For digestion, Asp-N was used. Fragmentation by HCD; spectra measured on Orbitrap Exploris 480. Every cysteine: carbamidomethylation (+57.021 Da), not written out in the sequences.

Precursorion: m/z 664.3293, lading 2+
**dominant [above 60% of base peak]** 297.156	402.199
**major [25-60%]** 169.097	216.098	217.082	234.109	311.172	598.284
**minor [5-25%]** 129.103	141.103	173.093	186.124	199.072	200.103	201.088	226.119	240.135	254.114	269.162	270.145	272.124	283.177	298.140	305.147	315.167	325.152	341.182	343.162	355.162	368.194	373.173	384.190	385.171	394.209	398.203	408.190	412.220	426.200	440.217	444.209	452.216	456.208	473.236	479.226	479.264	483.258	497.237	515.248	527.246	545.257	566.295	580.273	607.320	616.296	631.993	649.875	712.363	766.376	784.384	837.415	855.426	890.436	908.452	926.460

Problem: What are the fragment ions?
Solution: 234.109: y2+ +QS | 305.147: y3+ +A | 402.199: y4+ +P | 473.236: y5+ +A | 712.363: y8+ +PAA | 201.088: b2+ +EA | 272.124: b3+ +A | 343.162: b4+ +A | 444.209: b5+ +T | 515.248: b6+ +A | 616.296: b7+ +T | 784.384: b9+ +PA | 855.426: b10+ +A | 926.460: b11+ +A | 216.098: y2-H2O+ | 217.082: y2-NH3+ | 384.190: y4-H2O+ | 385.171: y4-NH3+ | 456.208: y5-NH3+ | 527.246: y6-NH3+ | 254.114: b3-H2O+ | 325.152: b4-H2O+ | 426.200: b5-H2O+ | 497.237: b6-H2O+ | 598.284: b7-H2O+ | 766.376: b9-H2O+ | 837.415: b10-H2O+ | 908.452: b11-H2O+ | 173.093: a2+ | 315.167: a4+ | 141.103: int. PA-CO | 169.097: int. PA | 200.103: int. AQ | 240.135: int. PAA | 270.145: int. ATP | 297.156: int. PAQ | 311.172: int. PAAA | 341.182: int. ATPA | 368.194: int. APAQ | 479.264: int. PAAAPA

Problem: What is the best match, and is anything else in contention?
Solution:
* EAAATATPAAAPAQS (99%)

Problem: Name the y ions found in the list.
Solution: y2, y3, y4, y5 and y8.